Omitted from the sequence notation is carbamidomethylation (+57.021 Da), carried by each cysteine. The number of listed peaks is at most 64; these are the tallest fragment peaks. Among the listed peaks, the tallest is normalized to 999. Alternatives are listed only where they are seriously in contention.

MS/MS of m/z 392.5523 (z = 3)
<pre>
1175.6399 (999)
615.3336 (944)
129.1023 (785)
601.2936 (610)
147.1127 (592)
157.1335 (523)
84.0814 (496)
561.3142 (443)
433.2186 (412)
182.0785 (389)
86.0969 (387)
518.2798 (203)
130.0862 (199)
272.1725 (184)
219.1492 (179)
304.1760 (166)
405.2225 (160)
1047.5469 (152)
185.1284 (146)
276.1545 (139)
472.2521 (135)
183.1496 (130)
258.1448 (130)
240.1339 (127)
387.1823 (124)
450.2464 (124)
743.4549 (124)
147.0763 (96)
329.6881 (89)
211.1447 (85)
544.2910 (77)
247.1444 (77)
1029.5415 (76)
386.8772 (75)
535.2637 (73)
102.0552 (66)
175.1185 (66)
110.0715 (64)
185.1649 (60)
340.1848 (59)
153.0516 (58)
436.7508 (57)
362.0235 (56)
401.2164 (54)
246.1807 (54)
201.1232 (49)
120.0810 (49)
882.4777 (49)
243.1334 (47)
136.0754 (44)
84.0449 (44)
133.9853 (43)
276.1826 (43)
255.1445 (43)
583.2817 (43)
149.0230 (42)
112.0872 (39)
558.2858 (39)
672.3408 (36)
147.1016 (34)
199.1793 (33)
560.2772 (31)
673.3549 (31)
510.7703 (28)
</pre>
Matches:
1. RFEKPLEEK (prob. 0.99)
Theoretical neutral mass: 1174.6346 Da | Matched intensity: 62% | Bond coverage: 6 of 8 | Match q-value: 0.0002 | Neutral mass: 1174.635 Da
Annotated peaks: 84.0449 is imm. E-H2O, 84.0814 is imm. K-NH3, 86.0969 is imm. L/I, 102.0552 is imm. E, 112.0872 is imm. R-NH3, 120.0810 is imm. F, 129.1023 is y1-H2O, 130.0862 is y1-NH3, 147.1127 is y1, 258.1448 is y2-H2O, 276.1545 is y2, 276.1826 is a2, 304.1760 is b2, 329.6881 is b5++, 340.1848 is internal-PLE, 386.8772 is prec-NH3+++, 387.1823 is y3-H2O, 405.2225 is a3, 433.2186 is b3, 518.2798 is y4, 544.2910 is b4-NH3, 561.3142 is b4, 615.3336 is y5, 882.4777 is b7-H2O, 1029.5415 is b8, 1175.6399 is prec

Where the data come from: Digestion protease: trypsin. Spectra from Q Exactive Plus.